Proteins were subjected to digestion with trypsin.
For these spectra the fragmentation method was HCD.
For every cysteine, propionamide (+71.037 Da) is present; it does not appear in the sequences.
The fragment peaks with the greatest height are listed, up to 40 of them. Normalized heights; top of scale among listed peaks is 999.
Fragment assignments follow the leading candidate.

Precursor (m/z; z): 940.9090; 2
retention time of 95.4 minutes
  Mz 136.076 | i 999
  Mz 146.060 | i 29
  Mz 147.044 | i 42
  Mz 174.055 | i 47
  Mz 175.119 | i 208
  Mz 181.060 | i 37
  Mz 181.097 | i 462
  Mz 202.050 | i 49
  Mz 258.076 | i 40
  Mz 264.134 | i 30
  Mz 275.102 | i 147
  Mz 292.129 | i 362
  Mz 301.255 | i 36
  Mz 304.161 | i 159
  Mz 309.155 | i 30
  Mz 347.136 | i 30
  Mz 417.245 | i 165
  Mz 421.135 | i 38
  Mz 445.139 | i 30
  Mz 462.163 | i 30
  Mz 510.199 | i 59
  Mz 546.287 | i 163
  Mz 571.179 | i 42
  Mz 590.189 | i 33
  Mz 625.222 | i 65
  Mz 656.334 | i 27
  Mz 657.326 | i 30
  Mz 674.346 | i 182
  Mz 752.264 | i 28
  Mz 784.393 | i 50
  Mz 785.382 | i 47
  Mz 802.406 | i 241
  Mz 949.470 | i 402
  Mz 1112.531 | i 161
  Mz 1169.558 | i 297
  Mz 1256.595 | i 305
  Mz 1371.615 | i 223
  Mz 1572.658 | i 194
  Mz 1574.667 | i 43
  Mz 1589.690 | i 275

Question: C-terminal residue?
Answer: Arginine (R).

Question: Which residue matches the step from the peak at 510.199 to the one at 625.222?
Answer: Gap 115.023: aspartate (D), residue mass 115.027.

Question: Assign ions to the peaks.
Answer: imm Y = 136.076, y1 = 175.119, a2 = 264.134, b2-NH3 = 275.102, b2 = 292.129, y2 = 304.161, internal QW(+31.99) = 347.136, y3 = 417.245, internal W(+31.99)DS = 421.135, internal QW(+31.99)D = 462.163, b3 = 510.199, y4 = 546.287, b4 = 625.222, y5-H2O = 656.334, y5 = 674.346, y6-H2O = 784.393, y6-NH3 = 785.382, y6 = 802.406, y7 = 949.470, y8 = 1112.531, y9 = 1169.558, y10 = 1256.595, y11 = 1371.615, y12-NH3 = 1572.658, y12 = 1589.690

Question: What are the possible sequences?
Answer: YQW(+31.99)DSGYFQQEIER
Conf.: good
Competing matches: none found

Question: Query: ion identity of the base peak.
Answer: The peak at m/z 136.076 is the ion imm Y, which here means the immonium ion of tyrosine.

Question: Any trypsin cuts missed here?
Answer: The peptide contains none.

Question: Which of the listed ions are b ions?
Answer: b2, b3 and b4.